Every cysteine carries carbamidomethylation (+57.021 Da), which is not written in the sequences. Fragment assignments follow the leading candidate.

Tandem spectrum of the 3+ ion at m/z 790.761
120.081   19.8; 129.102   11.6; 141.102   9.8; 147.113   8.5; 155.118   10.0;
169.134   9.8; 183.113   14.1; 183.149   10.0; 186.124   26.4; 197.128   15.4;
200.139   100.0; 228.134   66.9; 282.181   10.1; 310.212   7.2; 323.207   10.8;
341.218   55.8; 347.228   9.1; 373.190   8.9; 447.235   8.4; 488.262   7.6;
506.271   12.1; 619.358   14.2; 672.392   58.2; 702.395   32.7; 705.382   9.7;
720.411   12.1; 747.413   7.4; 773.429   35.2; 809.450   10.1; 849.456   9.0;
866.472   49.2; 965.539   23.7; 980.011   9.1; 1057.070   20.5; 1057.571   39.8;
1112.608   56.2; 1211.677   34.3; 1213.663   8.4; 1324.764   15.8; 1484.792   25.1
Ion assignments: y1 at 147.113, y3 at 347.228, y6 at 672.392, y7 at 809.450, y8 at 866.472, y9 at 965.539, y10 at 1112.608, y11 at 1211.677, y12 at 1324.764, y13 at 1484.792, y16(2+) at 849.456, y19(2+) at 980.011, b2 at 228.134, b3 at 341.218, y1-H2O at 129.102, b3-H2O at 323.207, a2 at 200.139, VCL internal at 373.190, Imm-F at 120.081
Candidate peptides: {"NLLAGGFGGVCLVFVGHPLDTVK": 0.99}
Modifications: only the fixed ones; Intensity explained: 64%; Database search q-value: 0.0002; Organism: Homo sapiens; Residues the ladder does not order: N1-L2, G5-F7, G8-V10, P18-D20, T21-V22

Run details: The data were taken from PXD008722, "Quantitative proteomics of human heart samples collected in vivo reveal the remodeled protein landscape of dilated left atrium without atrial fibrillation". Organism: Homo sapiens. Conditions of this sample: material: right atrium biopsy; clinical group: mitral valve regurgitation; fraction: 6. For digestion, trypsin was used. These are HCD spectra acquired on Q Exactive.